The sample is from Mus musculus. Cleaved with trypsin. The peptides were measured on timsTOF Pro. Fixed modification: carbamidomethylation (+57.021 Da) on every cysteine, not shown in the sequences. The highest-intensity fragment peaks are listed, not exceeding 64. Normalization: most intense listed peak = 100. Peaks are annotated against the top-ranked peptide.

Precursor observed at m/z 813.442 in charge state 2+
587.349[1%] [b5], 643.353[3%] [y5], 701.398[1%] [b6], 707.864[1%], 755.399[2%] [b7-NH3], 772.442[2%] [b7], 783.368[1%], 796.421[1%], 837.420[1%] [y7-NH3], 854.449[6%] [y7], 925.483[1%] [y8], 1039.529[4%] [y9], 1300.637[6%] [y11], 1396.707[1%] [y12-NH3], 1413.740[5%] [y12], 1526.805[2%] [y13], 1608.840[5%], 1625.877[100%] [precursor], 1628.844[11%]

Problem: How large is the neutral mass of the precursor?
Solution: Taking the proton mass 1.00728 off the m/z and then multiplying by 2 gives 1624.869 Da.

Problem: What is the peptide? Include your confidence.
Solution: VLINFNAPNPQDRK, probability 99%